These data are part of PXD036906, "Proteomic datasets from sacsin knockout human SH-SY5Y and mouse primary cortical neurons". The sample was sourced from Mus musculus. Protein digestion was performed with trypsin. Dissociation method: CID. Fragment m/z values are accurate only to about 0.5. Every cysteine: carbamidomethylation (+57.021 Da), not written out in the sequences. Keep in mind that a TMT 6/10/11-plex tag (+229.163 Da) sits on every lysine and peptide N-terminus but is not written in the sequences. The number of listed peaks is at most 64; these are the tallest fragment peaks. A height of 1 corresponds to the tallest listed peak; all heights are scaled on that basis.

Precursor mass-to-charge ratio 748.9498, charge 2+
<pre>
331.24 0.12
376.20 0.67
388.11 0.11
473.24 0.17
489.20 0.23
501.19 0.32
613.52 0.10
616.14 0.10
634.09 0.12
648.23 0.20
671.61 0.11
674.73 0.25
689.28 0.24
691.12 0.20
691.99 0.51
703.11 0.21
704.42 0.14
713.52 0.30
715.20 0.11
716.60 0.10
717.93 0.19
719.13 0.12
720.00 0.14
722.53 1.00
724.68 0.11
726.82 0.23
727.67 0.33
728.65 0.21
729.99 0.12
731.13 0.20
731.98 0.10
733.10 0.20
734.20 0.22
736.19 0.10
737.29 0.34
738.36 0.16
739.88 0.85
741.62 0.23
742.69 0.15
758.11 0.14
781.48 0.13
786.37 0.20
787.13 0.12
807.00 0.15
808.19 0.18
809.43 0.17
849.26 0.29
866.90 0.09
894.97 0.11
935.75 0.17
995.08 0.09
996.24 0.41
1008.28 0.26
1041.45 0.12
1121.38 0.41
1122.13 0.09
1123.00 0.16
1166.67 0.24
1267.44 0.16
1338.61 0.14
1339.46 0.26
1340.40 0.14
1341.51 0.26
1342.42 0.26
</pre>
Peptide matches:
1. TGLFCSLIK, confident, 99%
Modifications: only the fixed ones | Elemental formula: C63[13C]8H119N13[15N]2O17S | Precursor mass error: +0.8 ppm | Intensity explained: 33% | Bond coverage: 7 of 8 | Protein: Diacylglycerol kinase beta (Dgkb, Q6NS52) | Position in protein: 786-794 | Protein's organism: Mus musculus
Fragment assignments: 739.88: precursor-H2O++ | 376.20: y1 | 996.24: y6 | 1121.38: b8 | 501.19: b3 | 849.26: y5 | 1008.28: b7 | 1166.67: y8 | 689.28: y4 | 489.20: y2 | 648.23: b4 | 808.19: b5 | 473.24: a3 | 331.24: b1 | 388.11: b2